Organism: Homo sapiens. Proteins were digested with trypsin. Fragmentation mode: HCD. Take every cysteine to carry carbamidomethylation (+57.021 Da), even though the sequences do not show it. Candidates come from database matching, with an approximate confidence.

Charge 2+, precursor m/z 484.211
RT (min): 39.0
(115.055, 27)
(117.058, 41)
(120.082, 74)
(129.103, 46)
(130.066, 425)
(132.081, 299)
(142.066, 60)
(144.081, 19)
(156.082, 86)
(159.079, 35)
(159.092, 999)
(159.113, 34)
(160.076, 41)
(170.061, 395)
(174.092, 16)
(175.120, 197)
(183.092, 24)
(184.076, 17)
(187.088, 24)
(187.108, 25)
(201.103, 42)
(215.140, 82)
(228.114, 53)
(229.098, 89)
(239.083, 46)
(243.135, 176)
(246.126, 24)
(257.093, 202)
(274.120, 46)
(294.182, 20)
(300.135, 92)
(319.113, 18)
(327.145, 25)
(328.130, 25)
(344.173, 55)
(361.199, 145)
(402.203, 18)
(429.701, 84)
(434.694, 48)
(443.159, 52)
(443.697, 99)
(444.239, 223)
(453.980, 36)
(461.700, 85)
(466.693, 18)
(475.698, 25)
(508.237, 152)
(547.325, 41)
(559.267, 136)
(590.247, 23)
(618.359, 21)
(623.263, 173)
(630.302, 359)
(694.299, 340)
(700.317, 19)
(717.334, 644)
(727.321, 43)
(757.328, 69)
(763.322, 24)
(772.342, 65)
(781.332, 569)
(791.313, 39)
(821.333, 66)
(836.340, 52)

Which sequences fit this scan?
1. WSADM[+15.9949]WR: 99%

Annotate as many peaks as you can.
* 159.092 = Imm-W
* 175.120 = y1
* 246.126 = a2
* 274.120 = b2
* 327.145 = b3-H2O
* 344.173 = y2-NH3
* 361.199 = y2
* 444.239 = y3-CH4SO
* 475.698 = parent-NH3^2
* 508.237 = y3
* 559.267 = y4-CH4SO
* 623.263 = y4
* 630.302 = y5-CH4SO
* 694.299 = y5
* 717.334 = y6-CH4SO
* 763.322 = y6-H2O
* 781.332 = y6

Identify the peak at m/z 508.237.
m/z 508.237 is identified as y3, representing the last 3 residues (MWR), charge 1+.